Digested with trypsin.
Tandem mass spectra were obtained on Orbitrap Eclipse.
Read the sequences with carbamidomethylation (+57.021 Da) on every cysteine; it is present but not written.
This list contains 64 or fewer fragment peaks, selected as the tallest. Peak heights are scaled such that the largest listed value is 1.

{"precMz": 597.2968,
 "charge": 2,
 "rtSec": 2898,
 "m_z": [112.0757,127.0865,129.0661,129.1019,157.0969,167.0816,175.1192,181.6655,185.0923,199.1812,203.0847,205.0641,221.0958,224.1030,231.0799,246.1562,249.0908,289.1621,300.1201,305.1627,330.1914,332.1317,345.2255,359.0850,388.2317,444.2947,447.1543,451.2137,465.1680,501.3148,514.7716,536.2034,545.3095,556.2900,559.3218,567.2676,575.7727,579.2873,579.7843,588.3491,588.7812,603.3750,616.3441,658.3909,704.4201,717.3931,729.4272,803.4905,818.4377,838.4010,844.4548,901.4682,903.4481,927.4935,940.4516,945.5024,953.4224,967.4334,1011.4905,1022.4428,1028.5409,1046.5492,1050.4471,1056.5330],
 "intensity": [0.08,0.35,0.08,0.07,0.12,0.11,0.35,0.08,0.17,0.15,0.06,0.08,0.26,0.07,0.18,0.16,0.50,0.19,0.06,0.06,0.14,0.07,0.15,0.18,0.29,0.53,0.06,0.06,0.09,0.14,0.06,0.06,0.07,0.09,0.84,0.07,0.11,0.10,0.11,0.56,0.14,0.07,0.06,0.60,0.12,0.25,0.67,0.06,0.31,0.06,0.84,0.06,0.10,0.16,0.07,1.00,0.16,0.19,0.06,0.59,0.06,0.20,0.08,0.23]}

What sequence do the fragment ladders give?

Precursor at m/z 597.2968 and 2+, hence neutral mass 1192.579 Da.

For the y series, read from the C-terminus and start from water plus a proton (19.018):
y1 175.1192: +156.1014 = R
y2 246.1562: +71.0370 = A
y3 345.2255: +99.0693 = V
y4 444.2947: +99.0692 = V
y5 559.3218: +115.0271 = D
y6 658.3909: +99.0691 = V
y7 729.4272: +71.0363 = A
y8 844.4548: +115.0276 = D
y9 945.5024: +101.0476 = T
y10 1046.5492: +101.0468 = T
Remainder from the last y ion to MH+: 147.04 = M(+15.99)

b ions read from the N-terminal end; the starting point is a proton (1.007):
b2 249.0908: +248.0835 = possibly M(+15.99) + T (order not shown)
b4 465.1680: +216.0772 = possibly D + T, or E + S (order not shown)
b5 536.2034: +71.0354 = A

The matched peptide reads M[Oxidation]TTDAVDVVAR and has a calculated mass of 1192.576 Da.

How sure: 99%
Fragment assignments: 945.5024 y9+, 559.3218 y5+, 844.4548 y8+, 729.4272 y7+, 658.3909 y6+, 444.2947 y4+, 249.0908 b2+, 175.1192 y1+, 221.0958 a2+, 1046.5492 y10+, 231.0799 b2-H2O+, 185.0923 b2-CH4SO+, 246.1562 y2+, 927.4935 y9-H2O+, 345.2255 y3+, 588.7812 parent-NH3++, 465.1680 b4+, 332.1317 b3-H2O+, 1028.5409 y10-H2O+, 536.2034 b5+, 447.1543 b4-H2O+, 514.7716 y10-H2O++